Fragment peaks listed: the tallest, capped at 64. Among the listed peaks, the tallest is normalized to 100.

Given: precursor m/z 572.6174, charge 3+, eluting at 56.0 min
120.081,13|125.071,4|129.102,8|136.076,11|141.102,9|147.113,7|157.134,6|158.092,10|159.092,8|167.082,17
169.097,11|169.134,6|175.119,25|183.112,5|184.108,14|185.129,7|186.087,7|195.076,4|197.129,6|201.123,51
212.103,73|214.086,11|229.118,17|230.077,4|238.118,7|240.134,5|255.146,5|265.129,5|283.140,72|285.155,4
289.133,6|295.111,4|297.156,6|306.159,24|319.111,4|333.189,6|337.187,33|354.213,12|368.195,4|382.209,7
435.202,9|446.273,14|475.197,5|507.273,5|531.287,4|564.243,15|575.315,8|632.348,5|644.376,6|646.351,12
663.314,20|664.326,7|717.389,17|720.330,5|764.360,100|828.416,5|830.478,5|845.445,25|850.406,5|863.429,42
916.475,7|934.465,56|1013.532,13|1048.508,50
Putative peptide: DIMGATNPAQAAEGTIR - confident
Modifications: none
Chemical formula: C70H118N22O26S
Calculated mass: 1714.8308 Da
Explained intensity: 30%
Bonds covered: 9 of 16
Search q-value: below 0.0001
Protein: Nucleoside diphosphate kinase (ndk, Q1D6I7)
Neutral mass: 1714.830 Da
Stretches of unproven order: D1-I2, M3-N7, G14-I16
Ions assigned:
120.081,13 <?>|125.071,4 <?>|129.102,8 <?>|136.076,11 <?>|141.102,9 <?>|147.113,7 <?>|157.134,6 <?>|158.092,10 <y1-NH3>|159.092,8 <?>|167.082,17 <?>
169.097,11 <?>|169.134,6 <?>|175.119,25 <y1>|183.112,5 <?>|184.108,14 <?>|185.129,7 <?>|186.087,7 <?>|195.076,4 <?>|197.129,6 <?>|201.123,51 <a2>
212.103,73 <?>|214.086,11 <?>|229.118,17 <b2>|230.077,4 <?>|238.118,7 <?>|240.134,5 <?>|255.146,5 <?>|265.129,5 <?>|283.140,72 <NPA internal>|285.155,4 <?>
289.133,6 <?>|295.111,4 <?>|297.156,6 <PAQ internal>|306.159,24 <?>|319.111,4 <?>|333.189,6 <?>|337.187,33 <?>|354.213,12 <?>|368.195,4 <PAQA internal>|382.209,7 <?>
435.202,9 <?>|446.273,14 <y4>|475.197,5 <?>|507.273,5 <y10²⁺>|531.287,4 <?>|564.243,15 <?>|575.315,8 <y5>|632.348,5 <?>|644.376,6 <?>|646.351,12 <y6>
663.314,20 <?>|664.326,7 <?>|717.389,17 <y7>|720.330,5 <?>|764.360,100 <?>|828.416,5 <y8-NH3>|830.478,5 <?>|845.445,25 <y8>|850.406,5 <?>|863.429,42 <?>
916.475,7 <y9>|934.465,56 <?>|1013.532,13 <y10>|1048.508,50 <?>

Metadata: Origin (species): Myxococcus xanthus DK 1622. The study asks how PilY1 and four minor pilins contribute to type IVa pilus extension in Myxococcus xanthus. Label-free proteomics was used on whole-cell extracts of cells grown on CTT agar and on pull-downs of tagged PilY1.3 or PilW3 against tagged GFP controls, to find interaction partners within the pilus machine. Recorded for this sample: strain: DK1622 derivative. Proteins were digested with trypsin. Mass spectrometer: Q Exactive.